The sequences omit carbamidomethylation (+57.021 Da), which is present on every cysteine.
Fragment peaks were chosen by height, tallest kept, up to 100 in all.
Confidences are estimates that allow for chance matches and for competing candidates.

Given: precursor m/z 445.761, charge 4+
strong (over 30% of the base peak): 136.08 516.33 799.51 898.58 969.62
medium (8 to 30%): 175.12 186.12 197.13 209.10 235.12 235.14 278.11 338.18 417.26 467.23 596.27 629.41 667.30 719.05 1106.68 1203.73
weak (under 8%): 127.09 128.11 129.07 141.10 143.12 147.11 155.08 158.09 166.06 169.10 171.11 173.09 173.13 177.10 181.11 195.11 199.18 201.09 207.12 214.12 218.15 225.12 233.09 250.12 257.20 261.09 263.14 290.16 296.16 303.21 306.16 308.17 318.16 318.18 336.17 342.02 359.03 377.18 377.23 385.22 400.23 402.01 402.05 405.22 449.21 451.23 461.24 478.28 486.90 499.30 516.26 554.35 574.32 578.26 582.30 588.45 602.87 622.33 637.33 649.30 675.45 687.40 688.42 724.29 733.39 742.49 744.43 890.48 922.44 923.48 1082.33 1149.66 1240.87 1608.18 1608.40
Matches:
1. VYNVTPHAVGIIVNKR (99%)
PTMs: none | Matched intensity: 69% | Backbone bonds with an ion: 13 of 15 | Residues whose order the peaks leave open: V1-Y2, V4-T5
Peak identities:
136.08,imm. Y
143.12,int. AV-CO
158.09,y1-NH3
171.11,int. AV
175.12,y1
181.11,int. HA-CO
186.12,int. NV-CO
207.12,int. PH-CO
209.10,int. HA
214.12,int. NV
235.12,int. PH
235.14,a2
250.12,int. YN-CO
263.14,b2
278.11,int. YN
303.21,y2
306.16,int. PHA
308.17,int. HAV
318.16,int. TPH-H2O
336.17,int. TPH
377.18,b3
400.23,y3-NH3
405.22,int. PHAV
417.26,y3
499.30,y4-NH3
516.33,y4
629.41,y5
742.49,y6
799.51,y7
898.58,y8
969.62,y9
1106.68,y10
1203.73,y11

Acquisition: Organism of origin: Schistosoma mansoni. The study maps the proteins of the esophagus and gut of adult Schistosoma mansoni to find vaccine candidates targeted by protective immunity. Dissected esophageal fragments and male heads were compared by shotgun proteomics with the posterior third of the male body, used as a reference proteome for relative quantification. Conditions of this sample: material: esophageal fragment; time: adult, 45 days after mouse infection. Proteins were proteolysed with trypsin.